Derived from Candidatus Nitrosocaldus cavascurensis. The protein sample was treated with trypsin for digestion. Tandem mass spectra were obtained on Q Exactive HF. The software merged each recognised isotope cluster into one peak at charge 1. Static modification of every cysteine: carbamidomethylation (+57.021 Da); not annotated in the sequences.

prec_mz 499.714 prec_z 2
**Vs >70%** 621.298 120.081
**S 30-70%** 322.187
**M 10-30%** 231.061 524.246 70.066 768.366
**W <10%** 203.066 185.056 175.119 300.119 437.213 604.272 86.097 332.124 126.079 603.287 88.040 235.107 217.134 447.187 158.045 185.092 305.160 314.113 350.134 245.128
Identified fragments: 175.12 [y1 +R], 322.19 [y2 +F], 437.21 [y3 +D], 524.25 [y4 +S], 621.30 [y5 +P], 768.37 [y6 +F], 231.06 [b2 +DD], 305.16 [y2-NH3], 603.29 [y5-H2O], 604.27 [y5-NH3], 88.04 [a1], 203.07 [a2], 350.13 [a3], 185.09 [internal PS], 217.13 [internal FP-CO], 245.13 [internal FP], 300.12 [internal PSD], 447.19 [internal DFPS], 70.07 [imm(P)], 120.08 [imm(F)]
Top hit: DDFPSDFR, 99%
PTMs: none | Elemental formula: C44H59N11O16 | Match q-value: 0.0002 | Organism: Candidatus Nitrosocaldus | Stretches of unproven order: none